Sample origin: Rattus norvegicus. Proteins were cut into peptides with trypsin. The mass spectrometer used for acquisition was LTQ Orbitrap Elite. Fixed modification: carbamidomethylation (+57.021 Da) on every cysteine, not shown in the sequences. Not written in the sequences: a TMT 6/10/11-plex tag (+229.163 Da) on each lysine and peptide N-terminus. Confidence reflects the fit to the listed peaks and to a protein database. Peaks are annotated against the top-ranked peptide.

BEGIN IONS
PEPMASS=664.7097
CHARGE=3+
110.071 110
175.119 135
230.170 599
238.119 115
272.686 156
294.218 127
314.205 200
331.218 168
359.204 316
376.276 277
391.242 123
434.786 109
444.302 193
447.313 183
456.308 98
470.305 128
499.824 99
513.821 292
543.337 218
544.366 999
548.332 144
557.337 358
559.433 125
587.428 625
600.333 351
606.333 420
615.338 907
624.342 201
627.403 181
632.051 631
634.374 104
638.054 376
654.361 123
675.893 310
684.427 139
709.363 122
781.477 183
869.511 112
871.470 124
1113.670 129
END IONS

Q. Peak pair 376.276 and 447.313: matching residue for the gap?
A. For a gap of 71.037, the match is alanine (A), with residue mass 71.037.

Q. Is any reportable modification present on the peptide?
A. Yes, the following: phosphorylation on T10.

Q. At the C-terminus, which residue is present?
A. K, that is, lysine.

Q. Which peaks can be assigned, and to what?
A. y1 +K at 376.28, y2 +A at 447.31, y3 +P at 544.37, y3++ at 272.69, b1 +K at 587.43, b1++ at 294.22, b4++ +PPS at 434.79, b5++ +A at 470.31, b6++ +S at 513.82, b7 +S at 1113.67, b7++ at 557.34, b9++ +PG at 634.37, y4-H3PO4 at 627.40, y4-H3PO4++ at 314.21, y5-H3PO4 at 684.43, y6-H3PO4 at 781.48, y6-H3PO4++ at 391.24, y12-H3PO4++ at 654.36, b7-H2O++ at 548.33, b10-H3PO4++ at 675.89, a1 at 559.43, precursor-H3PO4+++ at 632.05, intact tag at 230.17

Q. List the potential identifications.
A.
* KPPSASSPGT(+79.97)PAK: 99%

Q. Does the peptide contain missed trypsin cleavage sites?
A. None.

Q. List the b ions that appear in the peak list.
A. b1, b4, b5, b6, b7 and b9.